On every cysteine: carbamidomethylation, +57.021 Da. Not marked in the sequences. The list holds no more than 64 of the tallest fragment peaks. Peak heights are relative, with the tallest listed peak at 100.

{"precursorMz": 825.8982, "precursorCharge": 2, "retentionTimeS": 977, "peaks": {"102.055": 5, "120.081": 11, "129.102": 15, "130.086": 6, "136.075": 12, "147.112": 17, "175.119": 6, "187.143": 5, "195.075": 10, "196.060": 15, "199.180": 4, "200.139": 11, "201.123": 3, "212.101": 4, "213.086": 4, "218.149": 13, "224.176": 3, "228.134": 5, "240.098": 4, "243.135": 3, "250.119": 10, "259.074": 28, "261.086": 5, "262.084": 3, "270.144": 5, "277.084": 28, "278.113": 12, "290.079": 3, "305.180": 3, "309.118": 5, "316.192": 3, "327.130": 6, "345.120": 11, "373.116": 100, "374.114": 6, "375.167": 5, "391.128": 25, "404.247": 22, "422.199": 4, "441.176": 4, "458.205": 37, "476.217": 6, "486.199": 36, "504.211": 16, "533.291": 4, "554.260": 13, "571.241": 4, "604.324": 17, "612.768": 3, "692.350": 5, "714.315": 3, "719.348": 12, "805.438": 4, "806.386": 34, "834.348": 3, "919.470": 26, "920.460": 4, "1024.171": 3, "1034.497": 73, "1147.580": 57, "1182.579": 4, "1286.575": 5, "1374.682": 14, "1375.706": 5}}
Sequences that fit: {"EM[+15.9949]NLLDLSDAESVAK": "near certain, 99%"}
Modifications: oxidation on M2 | Molecular formula: C68H115N17O28S | Monoisotopic mass: 1649.7818 Da | Error: +0.0 ppm | Explained intensity: 69% | Cleavages seen: 12 of 14 | Source protein: Probable serine/threonine-protein kinase mkcF (mkcF, Q55CE0) | Position in protein: 313-327 | Measured neutral mass: 1649.782 Da | Order not shown by the fragments: E1-M2, S12-V13
Peak assignments: 147.112 [y1], 218.149 [y2], 404.247 [y4], 533.291 [y5], 604.324 [y6], 719.348 [y7], 806.386 [y8], 919.470 [y9], 1034.497 [y10], 1147.580 [y11], 277.084 [b2], 391.128 [b3], 504.211 [b4], 129.102 [y1-H2O], 130.086 [y1-NH3], 200.139 [y2-H2O], 201.123 [y2-NH3], 213.086 [b2-CH4SO], 259.074 [b2-H2O], 327.130 [b3-CH4SO], 373.116 [b3-H2O], 486.199 [b4-H2O], 714.315 [b6-H2O], 102.055 [a1], 476.217 [a4], 228.134 [internal-NL], 262.084 [internal-M[+15.9949]N], 375.167 [internal-M[+15.9949]NL]

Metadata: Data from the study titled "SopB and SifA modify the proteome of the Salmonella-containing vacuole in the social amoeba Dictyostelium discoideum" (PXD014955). Species in the dataset: Dictyostelium discoideum and Salmonella enterica subsp. enterica serovar Typhimurium str. 14028S. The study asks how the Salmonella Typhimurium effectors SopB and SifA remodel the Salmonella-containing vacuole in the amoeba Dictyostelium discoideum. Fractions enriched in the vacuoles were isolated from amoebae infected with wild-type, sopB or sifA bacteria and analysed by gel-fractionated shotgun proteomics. Sample conditions: fraction: gel slice 4. Protease: trypsin. Spectra were acquired by HCD fragmentation; the instrument was Q Exactive.